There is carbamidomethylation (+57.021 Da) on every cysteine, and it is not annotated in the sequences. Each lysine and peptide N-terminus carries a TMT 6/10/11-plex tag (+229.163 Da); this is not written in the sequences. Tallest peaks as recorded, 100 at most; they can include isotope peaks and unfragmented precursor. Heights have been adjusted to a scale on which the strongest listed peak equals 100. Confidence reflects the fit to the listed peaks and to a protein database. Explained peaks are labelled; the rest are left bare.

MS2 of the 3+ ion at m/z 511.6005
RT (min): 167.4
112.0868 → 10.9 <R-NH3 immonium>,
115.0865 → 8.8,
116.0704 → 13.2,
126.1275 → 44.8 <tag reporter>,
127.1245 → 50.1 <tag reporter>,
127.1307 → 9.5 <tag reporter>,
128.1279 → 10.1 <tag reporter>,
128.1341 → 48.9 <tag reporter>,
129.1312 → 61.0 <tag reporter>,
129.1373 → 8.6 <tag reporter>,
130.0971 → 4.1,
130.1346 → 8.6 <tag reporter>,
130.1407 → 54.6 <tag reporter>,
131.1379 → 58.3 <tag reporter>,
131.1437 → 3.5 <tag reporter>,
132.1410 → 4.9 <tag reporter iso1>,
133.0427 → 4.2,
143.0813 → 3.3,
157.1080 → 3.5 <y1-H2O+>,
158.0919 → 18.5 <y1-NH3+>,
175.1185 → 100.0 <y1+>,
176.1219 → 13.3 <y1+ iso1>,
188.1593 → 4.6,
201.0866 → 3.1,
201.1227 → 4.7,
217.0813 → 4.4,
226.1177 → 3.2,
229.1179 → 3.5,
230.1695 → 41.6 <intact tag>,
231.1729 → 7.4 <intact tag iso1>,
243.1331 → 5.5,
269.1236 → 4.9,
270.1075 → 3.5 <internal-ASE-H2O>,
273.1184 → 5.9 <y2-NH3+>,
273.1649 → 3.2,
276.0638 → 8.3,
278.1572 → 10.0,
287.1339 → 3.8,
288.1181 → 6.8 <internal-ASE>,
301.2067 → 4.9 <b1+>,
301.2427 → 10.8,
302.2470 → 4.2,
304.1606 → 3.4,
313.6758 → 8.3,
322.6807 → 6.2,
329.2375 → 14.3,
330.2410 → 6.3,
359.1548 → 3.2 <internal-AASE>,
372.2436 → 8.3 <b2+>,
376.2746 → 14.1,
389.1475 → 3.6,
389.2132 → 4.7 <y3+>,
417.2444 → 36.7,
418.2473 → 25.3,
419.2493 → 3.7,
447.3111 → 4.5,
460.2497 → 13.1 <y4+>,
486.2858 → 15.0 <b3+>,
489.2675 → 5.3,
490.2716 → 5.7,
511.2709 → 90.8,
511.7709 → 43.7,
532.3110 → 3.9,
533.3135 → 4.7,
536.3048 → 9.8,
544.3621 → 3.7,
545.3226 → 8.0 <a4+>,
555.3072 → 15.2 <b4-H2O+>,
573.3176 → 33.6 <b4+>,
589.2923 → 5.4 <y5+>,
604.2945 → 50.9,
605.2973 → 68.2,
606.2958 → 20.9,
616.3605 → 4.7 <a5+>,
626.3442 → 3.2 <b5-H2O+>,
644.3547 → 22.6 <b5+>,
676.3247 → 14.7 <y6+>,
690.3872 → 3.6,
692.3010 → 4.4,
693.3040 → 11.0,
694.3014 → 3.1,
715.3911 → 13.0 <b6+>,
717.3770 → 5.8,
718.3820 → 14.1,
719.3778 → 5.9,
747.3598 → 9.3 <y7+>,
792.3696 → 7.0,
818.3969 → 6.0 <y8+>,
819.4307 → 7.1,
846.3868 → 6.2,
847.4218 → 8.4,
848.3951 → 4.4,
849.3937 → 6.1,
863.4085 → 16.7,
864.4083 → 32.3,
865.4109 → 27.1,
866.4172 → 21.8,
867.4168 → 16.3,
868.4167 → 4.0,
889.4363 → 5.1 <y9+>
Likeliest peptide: AANSAAAASEAVDR (confident)
Modified residues: only the fixed ones
Error: +0.2 ppm
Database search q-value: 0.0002
Organism: Chlamydomonas reinhardtii
Observed mass: 1531.780 Da

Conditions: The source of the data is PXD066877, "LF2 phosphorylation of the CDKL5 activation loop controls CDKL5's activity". Sample species: Chlamydomonas reinhardtii. The study asks how the kinase CDKL5 (LF5) is activated by LF2 and how its loss changes cilia in Chlamydomonas. Purified flagella from wild type and lf5 mutant cells, along with CDKL5 mutant and rescued strains, were compared by TMT-labelled proteomics and phosphoproteomics. Each run holds a TMT mix of several strains. The sample: method: TMT 6-plex, Q Exactive Plus. Enzyme: trypsin. The spectra were recorded with HCD fragmentation.